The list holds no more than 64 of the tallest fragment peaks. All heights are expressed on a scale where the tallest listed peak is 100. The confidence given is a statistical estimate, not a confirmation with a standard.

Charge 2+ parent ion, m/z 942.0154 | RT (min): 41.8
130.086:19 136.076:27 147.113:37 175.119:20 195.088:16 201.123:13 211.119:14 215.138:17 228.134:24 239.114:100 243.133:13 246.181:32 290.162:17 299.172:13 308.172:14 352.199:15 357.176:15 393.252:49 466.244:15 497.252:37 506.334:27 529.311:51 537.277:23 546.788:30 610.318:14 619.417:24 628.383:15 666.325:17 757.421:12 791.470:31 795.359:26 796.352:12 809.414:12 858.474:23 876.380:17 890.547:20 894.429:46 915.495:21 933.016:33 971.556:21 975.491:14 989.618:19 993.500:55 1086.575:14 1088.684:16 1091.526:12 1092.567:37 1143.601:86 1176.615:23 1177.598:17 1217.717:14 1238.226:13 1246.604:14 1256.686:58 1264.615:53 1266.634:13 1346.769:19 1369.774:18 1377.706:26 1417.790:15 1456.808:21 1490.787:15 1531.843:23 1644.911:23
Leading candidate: HTINAEEVVVGDIIFVK, 99%
Theoretical neutral mass: 1882.0200 Da
Explained intensity: 63%
Backbone bonds with an ion: 14 of 16
Measured neutral mass: 1882.016 Da
Peak assignments: [(130.086, "y1-NH3"), (147.113, "y1"), (211.119, "a2"), (215.138, "int. TI"), (228.134, "int. IN"), (239.114, "b2"), (246.181, "y2"), (299.172, "int. INA"), (352.199, "b3"), (393.252, "y3"), (466.244, "b4"), (497.252, "b9++"), (506.334, "y4"), (537.277, "b5"), (546.788, "b10++"), (619.417, "y5"), (666.325, "b6"), (757.421, "y14-H2O++"), (791.470, "y7"), (795.359, "b7"), (890.547, "y8"), (894.429, "b8"), (933.016, "p-H2O++"), (975.491, "b9-H2O"), (989.618, "y9"), (993.500, "b9"), (1088.684, "y10"), (1092.567, "b10"), (1217.717, "y11"), (1246.604, "b12-H2O"), (1264.615, "b12"), (1346.769, "y12"), (1377.706, "b13"), (1417.790, "y13"), (1490.787, "b14"), (1531.843, "y14"), (1644.911, "y15")]
Probably co-isolated: LENASLLGDLTEVPVASR (2+), giving y1 175.119, b2 243.133, b3 357.176, y5 529.311, y6 628.383, y8 858.474, y9 971.556, y10 1086.575, y11 1143.601, y12 1256.686, y13 1369.774, y14 1456.808

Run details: Sample: Pocillopora acuta. Conditions of this sample: material: whole larvae (pool of 10); time: stage 4 settler. Digested with trypsin. Instrument = Q Exactive HF; fragmentation = HCD.